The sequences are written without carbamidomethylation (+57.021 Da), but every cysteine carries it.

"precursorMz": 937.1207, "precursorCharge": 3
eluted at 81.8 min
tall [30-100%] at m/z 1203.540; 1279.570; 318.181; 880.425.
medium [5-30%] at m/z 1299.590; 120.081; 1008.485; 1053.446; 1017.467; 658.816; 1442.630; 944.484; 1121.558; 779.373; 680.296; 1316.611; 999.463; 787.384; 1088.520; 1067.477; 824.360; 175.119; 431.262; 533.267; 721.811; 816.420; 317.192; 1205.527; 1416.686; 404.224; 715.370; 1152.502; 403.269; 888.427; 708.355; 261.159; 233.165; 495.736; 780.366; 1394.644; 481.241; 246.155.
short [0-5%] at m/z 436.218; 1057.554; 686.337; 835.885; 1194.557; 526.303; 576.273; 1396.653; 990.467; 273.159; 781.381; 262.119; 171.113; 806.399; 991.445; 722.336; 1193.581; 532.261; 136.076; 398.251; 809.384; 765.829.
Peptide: RIQQCTTEADIVDSALQTVM(ox)ESAAR, probability 99%
PTMs: oxidation on M20; Elemental formula: C113H193N35O44S2; Theoretical neutral mass: 2808.3382 Da; Mass error: +0.7 ppm; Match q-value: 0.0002; Protein: Glutamate dehydrogenase (bb8, Q9VCN3); Residues: 472-496; Taxon: Drosophila melanogaster
Ions assigned: 175.12 = y1; 246.16 = y2; 317.19 = y3; 398.25 = b3; 404.22 = y4; 495.74 = y9-H2O²⁺; 526.30 = b4; 533.27 = y5; 658.82 = b11²⁺; 680.30 = y6; 686.34 = b5; 708.36 = b12²⁺; 715.37 = y7-CH4SO; 779.37 = y7; 787.38 = b6; 809.38 = b14²⁺; 816.42 = y8-CH4SO; 835.89 = b15-H2O²⁺; 880.43 = y8; 888.43 = b7; 944.48 = y9-CH4SO; 990.47 = y9-H2O; 991.45 = y9-NH3; 999.46 = b8-H2O; 1008.49 = y9; 1017.47 = b8; 1057.55 = y10-CH4SO; 1088.52 = b9; 1121.56 = y10; 1194.56 = b21-H2O²⁺; 1203.54 = b10; 1299.59 = b11-NH3; 1316.61 = b11; 1394.64 = y13

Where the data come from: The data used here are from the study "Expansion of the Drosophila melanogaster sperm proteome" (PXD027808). Sampled organism(s): Drosophila melanogaster. Recorded for this sample: strain: w1118; material: sperm from seminal vesicles; time: 7 days old; medium: cornmeal medium. Protease: trypsin. Spectra were acquired on Q Exactive.